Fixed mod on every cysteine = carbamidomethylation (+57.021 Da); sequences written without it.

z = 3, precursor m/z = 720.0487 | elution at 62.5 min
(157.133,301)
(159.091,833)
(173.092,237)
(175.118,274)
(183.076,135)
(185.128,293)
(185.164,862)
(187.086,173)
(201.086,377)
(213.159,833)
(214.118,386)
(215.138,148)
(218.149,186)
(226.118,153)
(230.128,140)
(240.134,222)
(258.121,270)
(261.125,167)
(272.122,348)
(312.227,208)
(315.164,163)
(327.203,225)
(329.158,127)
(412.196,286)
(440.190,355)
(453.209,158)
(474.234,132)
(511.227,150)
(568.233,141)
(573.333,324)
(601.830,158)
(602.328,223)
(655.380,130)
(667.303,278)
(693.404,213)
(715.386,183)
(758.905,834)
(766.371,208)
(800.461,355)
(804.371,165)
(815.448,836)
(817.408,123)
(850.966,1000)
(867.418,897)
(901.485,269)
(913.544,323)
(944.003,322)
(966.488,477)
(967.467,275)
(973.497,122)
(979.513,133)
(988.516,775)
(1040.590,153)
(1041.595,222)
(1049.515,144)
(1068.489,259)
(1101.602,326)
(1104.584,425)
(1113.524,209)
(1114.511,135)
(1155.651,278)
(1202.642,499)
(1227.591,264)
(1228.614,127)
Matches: {"EAAWAISNLTISGNKEQVAR": "99%"}
Formula: C93H152N28O31
Precursor error: +3.0 ppm
Explained intensity: 49%
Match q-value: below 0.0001
Ion assignments: {"175.118": "y1", "602.328": "y5", "901.485": "y8", "988.516": "y9", "1101.602": "y10", "1202.642": "y11", "601.830": "y11++", "715.386": "y13++", "758.905": "y14++", "815.448": "y15++", "850.966": "y16++", "944.003": "y17++", "979.513": "y18++", "201.086": "b2", "272.122": "b3", "183.076": "b2-H2O", "440.190": "b4-H2O", "511.227": "b5-H2O", "173.092": "a2", "157.133": "int. AI-CO", "185.128": "int. AI", "215.138": "int. LT", "230.128": "int. AW-CO", "258.121": "int. AW", "315.164": "int. ISN", "329.158": "int. AAW", "159.091": "imm. W"}
Looks chimeric with: VNLM[Oxidation]VTVVDYDR/2 at m/z 720.36, with b2 214.118, b3 327.203, y3 453.209, b4 474.234, y4 568.233, y5 667.303, y6 766.371, y7 867.418, y8 966.488, y9 1113.524

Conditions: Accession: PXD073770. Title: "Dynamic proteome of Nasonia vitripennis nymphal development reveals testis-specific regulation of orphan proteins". Organism of origin: Nasonia vitripennis. Proteins were subjected to digestion with trypsin. Acquisition instrument: Q Exactive HF.